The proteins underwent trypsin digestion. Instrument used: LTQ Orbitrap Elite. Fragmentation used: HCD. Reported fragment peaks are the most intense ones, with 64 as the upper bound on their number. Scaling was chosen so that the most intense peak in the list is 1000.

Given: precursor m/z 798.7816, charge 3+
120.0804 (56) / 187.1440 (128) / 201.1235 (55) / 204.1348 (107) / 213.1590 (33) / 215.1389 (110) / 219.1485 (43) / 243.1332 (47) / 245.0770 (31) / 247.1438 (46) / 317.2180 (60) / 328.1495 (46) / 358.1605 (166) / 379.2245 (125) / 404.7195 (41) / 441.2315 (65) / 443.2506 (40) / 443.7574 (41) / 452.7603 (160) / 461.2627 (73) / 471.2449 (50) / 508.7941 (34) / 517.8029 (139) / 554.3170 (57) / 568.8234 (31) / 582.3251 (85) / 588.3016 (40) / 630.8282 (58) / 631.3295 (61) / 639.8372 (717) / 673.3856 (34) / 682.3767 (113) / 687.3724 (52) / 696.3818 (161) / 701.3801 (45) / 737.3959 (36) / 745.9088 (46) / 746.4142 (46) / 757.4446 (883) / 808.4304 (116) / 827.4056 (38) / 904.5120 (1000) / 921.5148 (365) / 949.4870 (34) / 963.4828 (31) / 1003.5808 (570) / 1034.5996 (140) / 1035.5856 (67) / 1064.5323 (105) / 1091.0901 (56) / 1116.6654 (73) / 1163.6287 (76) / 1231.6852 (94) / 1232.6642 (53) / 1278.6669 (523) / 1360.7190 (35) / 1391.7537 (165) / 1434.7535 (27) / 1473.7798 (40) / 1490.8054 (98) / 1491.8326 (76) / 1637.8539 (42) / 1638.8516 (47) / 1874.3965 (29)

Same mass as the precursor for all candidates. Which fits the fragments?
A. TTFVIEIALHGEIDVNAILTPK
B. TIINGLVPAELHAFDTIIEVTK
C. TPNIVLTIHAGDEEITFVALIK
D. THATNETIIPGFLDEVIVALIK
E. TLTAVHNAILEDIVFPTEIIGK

Option: E; peptide: TLTAVHNAILEDIVFPTEIIGK.

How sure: secure, 99%
Fragment assignments: 904.5120 [y8], 757.4446 [y7], 639.8372 [b12^2], 1003.5808 [y9], 1278.6669 [b12], 921.5148 [b9], 358.1605 [int(LED)], 1391.7537 [b13], 696.3818 [b13^2], 452.7603 [y8^2], 1034.5996 [b10], 517.8029 [b10^2], 187.1440 [a2], 379.2245 [y7^2], 808.4304 [b8], 215.1389 [b2], 204.1348 [y2], 1231.6852 [y11], 582.3251 [b11^2], 1116.6654 [y10], 461.2627 [b9^2], 441.2315 [int(PTEI)], 631.3295 [b12-17^2], 317.2180 [y3], 630.8282 [b12-18^2], 554.3170 [int(PTEII)], 120.0804 [F immonium], 687.3724 [b13-18^2], 471.2449 [int(ILED)], 243.1332 [int(LE)], 247.1438 [int(VF)], 746.4142 [b14^2 isotope], 328.1495 [int(PTE)], 745.9088 [b14^2], 219.1485 [int(VF-28)], 404.7195 [b8^2], 443.7574 [y8-18^2], 737.3959 [b7], 508.7941 [b10-18^2], 213.1590 [int(IV)], 245.0770 [int(ED)]